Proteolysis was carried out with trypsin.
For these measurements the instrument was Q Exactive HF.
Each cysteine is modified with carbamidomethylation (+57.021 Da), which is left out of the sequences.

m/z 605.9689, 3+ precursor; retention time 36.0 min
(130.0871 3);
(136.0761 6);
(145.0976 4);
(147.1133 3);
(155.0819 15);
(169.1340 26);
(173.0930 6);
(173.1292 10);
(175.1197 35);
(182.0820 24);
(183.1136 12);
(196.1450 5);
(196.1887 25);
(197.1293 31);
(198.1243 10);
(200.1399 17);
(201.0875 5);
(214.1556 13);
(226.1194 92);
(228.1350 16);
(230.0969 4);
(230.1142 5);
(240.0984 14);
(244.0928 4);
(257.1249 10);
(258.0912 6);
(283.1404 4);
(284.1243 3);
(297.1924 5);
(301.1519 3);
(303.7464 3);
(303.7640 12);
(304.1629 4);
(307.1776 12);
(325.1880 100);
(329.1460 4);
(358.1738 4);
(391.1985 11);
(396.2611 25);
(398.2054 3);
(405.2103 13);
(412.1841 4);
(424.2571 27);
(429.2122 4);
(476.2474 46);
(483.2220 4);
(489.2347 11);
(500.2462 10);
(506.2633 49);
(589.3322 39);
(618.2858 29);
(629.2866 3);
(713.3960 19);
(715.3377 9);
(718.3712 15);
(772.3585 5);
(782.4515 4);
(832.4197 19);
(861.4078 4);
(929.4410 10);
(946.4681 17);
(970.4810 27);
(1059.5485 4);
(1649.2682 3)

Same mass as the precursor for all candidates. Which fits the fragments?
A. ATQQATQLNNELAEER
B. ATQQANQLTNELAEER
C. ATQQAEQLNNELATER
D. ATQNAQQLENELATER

C, which is ATQQAEQLNNELATER.

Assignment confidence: 0.99
Labelled peaks: 145.0976: a2, 155.0819: b2-18, 173.0930: b2, 175.1197: y1, 230.1142: y4-17^2, 283.1404: b3-18, 284.1243: b3-17, 301.1519: b3, 304.1629: y2, 329.1460: int(QAE), 358.1738: int(TQQ), 405.2103: y3, 412.1841: b4-17, 429.2122: b4, 476.2474: y4, 483.2220: b5-17, 500.2462: b5, 589.3322: y5, 629.2866: b6, 718.3712: y6, 832.4197: y7, 929.4410: y8-17, 946.4681: y8, 1059.5485: y9